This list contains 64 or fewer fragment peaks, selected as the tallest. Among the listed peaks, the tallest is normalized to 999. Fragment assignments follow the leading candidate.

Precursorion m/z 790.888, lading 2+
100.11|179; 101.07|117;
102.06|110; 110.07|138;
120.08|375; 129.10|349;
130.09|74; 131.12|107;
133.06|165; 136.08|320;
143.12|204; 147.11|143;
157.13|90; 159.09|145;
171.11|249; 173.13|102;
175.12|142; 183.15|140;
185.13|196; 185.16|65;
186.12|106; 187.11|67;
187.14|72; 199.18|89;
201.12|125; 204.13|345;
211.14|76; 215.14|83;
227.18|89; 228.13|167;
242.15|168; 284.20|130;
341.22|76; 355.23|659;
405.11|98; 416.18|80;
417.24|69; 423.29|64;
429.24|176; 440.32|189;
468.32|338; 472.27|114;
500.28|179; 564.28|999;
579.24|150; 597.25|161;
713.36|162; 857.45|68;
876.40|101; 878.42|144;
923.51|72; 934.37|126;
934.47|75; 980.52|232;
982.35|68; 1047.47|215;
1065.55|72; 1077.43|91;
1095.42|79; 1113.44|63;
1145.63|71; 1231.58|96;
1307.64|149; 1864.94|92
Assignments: {"b(4)": 355.23, "y(1)-H2O": 129.10, "y(2)": 204.13, "b(5)": 468.32, "b(2)": 171.11, "a(2)": 143.12, "a(5)": 440.32, "y(1)": 147.11, "b(3)": 284.20, "y(2)-H2O": 186.12, "y(1)-NH3": 130.09, "y(4)": 417.24, "y(9)-H2O": 982.35, "y(2)-NH3": 187.11, "y(10)": 1113.44}
Call: GIIAILDDAC[Trioxidation]MNVGK
Certainty: 0.80

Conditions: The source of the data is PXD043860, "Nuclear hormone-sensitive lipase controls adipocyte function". In terms of species, the sample is from Homo sapiens. Proteins were cut into peptides with trypsin. Spectra from Q Exactive. The peak lists were processed by MaxQuant, which moves fragments of known charge to their 1+ m/z.